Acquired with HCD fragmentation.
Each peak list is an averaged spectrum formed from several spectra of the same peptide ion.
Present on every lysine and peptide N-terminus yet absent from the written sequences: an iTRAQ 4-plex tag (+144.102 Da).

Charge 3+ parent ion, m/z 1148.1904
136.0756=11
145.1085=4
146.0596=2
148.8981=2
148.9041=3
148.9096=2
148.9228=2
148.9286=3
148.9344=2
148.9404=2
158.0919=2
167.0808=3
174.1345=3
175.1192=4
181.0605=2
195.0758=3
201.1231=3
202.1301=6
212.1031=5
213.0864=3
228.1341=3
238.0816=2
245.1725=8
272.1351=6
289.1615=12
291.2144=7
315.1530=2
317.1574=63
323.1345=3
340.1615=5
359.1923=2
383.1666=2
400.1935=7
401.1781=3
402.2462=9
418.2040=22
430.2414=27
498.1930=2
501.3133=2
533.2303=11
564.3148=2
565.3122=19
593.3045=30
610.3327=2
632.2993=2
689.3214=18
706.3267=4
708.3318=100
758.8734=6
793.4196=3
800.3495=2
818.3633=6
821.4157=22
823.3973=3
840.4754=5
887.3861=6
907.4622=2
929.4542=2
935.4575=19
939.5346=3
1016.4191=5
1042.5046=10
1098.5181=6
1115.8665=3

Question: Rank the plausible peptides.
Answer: GDLYDINYYPNQVEKVEES(ph)EGVDENR
How sure: 0.99

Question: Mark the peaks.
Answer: y1+ 175.1192, y2+ 289.1615, y3+ 418.2040, y4+ 533.2303, y5+ 632.2993, y6+ 689.3214, y7+ 818.3633, b1+ 202.1301, b2+ 317.1574, b3+ 430.2414, b4+ 593.3045, b5+ 708.3318, b6+ 821.4157, b7+ 935.4575, b8+ 1098.5181, y1-NH3+ 158.0919, y2-NH3+ 272.1351, y3-H2O+ 400.1935, y3-NH3+ 401.1781, y7-H2O+ 800.3495, y8-H3PO4+ 887.3861, y9-H3PO4+ 1016.4191, y12-H3PO4++ 758.8734, y13-H3PO4++ 823.3973, b15-NH3++ 1042.5046, a1+ 174.1345, a3+ 402.2462, a4+ 565.3122, a6+ 793.4196, a7+ 907.4622, PN internal 212.1031, IN internal 228.1341, PNQ internal 340.1615, VEK internal 501.3133, PNQVEK internal 840.4754, imm. Y 136.0756, tag ion 145.1085

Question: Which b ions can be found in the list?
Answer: b1, b2, b3, b4, b5, b6, b7 and b8.

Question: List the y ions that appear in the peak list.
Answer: y1, y2, y3, y4, y5, y6 and y7.

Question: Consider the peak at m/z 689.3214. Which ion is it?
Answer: The peak at m/z 689.3214 is y6+: the last 6 residues (GVDENR), charge 1+.